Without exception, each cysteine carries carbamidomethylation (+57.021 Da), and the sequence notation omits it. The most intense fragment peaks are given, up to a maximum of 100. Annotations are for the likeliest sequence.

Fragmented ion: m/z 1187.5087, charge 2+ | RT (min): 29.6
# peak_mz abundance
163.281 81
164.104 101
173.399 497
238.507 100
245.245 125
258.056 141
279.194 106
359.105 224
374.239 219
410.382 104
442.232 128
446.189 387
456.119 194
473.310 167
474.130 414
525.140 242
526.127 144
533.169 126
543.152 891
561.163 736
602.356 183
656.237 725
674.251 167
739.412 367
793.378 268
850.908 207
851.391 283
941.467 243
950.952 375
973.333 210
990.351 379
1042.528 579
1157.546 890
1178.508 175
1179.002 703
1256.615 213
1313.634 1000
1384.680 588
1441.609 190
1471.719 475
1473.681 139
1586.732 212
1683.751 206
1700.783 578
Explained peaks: b2 258.056; b3 359.105; y3 374.239; b4-H2O 456.119; y4 473.310; b4 474.130; a5 533.169; b5-H2O 543.152; b5 561.163; y5 602.356; b6-H2O 656.237; b6 674.251; y6 739.412; y15^2+ 793.378; y8 941.467; y18^2+ 950.952; b9-NH3 973.333; b9 990.351; y9 1042.528; y10 1157.546; parent-H2O^2+ 1178.508; parent-NH3^2+ 1179.002; y11 1256.615; y12 1313.634; y13 1384.680; y14 1471.719; y16-NH3 1683.751; y16 1700.783
Likeliest peptide: CN(-17.03)TDSIDNSAGVDTSDHEVNIK (confidence 0.75)

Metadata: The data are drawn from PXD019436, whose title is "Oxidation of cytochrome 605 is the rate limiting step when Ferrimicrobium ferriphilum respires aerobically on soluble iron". Organism(s): Ferrimicrobium acidiphilum DSM 19497. The digest was prepared with trypsin. The measurements used Orbitrap Fusion as the mass spectrometer and HCD for fragmentation.